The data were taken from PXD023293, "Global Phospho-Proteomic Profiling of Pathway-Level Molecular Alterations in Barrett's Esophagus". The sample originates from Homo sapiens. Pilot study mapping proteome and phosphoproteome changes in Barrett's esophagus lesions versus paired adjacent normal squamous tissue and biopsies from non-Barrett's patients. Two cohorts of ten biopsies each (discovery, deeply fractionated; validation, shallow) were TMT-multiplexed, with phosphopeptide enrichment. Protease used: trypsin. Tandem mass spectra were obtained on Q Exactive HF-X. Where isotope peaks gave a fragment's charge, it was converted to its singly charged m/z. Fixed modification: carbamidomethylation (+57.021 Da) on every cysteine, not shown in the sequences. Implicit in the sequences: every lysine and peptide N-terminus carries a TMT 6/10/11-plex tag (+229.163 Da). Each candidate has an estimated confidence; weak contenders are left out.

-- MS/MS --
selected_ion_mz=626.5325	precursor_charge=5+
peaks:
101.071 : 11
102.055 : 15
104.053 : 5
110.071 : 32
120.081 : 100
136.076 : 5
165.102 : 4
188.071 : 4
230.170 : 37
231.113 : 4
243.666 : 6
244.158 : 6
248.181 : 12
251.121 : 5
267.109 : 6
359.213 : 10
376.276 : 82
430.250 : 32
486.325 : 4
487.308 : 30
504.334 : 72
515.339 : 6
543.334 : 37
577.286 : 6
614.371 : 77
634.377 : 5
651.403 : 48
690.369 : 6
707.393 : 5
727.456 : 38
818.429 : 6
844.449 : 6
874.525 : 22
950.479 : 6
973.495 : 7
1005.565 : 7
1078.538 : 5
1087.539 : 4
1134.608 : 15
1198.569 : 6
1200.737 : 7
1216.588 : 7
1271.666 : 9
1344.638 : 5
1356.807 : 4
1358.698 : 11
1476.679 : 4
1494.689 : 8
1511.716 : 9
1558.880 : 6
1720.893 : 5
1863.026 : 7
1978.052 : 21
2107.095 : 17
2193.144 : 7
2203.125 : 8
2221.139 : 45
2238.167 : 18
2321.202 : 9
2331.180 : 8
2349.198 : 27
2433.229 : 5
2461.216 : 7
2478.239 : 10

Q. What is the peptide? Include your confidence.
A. EAIAIFMEHSFKDENQEFQK (high, 99%)

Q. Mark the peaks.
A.
376.276  y1
504.334  y2
651.403  y3
359.213  b1
430.250  b2
543.334  b3
614.371  b4
727.456  b5
874.525  b6
1005.565  b7
1134.608  b8
1271.666  b9
1358.698  b10
1863.026  b12
1978.052  b13
2107.095  b14
2221.139  b15
2349.198  b16
2478.239  b17
486.325  y2-H2O
487.308  y2-NH3
244.158  y2-NH3 2+
634.377  y3-NH3
2203.125  b15-H2O
2331.180  b16-H2O
2461.216  b17-NH3
515.339  a3
2193.144  a15
2321.202  a16
267.109  internal EH
707.393  internal SFKD
101.071  Imm-Q
102.055  Imm-E
104.053  Imm-M
110.071  Imm-H
120.081  Imm-F
230.170  cleaved tag

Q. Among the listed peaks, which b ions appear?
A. b1, b2, b3, b4, b5, b6, b7, b8, b9, b10, b12, b13, b14, b15, b16 and b17.

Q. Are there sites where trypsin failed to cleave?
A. The count is 1, after K12.

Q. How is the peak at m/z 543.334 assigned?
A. m/z 543.334 corresponds to b3, i.e. the first 3 residues (EAI), charge 1+.